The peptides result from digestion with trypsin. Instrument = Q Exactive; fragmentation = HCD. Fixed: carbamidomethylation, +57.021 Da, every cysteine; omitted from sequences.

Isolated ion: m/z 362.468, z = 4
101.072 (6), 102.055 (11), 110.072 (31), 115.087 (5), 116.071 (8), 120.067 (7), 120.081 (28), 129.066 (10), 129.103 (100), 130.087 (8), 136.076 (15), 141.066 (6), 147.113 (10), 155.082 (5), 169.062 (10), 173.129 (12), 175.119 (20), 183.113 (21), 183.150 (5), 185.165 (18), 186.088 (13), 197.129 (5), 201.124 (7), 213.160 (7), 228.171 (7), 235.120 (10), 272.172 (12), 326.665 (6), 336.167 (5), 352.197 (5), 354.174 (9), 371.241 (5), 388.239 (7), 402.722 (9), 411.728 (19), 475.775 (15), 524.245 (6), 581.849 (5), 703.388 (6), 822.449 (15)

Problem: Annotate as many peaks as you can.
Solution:
| m/z | ion |
|---|---|
| 101.072 | imm Q |
| 102.055 | y1-H2O |
| 110.072 | imm H |
| 120.067 | y1 |
| 129.066 | y2++ |
| 169.062 | b2-NH3 |
| 186.088 | b2 |
| 336.167 | y3-H2O |
| 354.174 | y3 |
| 388.239 | y11+++ |
| 402.722 | y8-H2O++ |
| 411.728 | y8++ |
| 475.775 | y9++ |
| 581.849 | y11++ |
| 822.449 | y8 |

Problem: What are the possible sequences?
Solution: GQVLVKPGSVKPHT, 99%

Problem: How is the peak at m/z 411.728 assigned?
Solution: m/z 411.728 corresponds to y8++, i.e. the last 8 residues (PGSVKPHT), charge 2+.

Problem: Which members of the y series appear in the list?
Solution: y1, y2, y3, y8, y9 and y11.

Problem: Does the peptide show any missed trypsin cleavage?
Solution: No missed cleavages.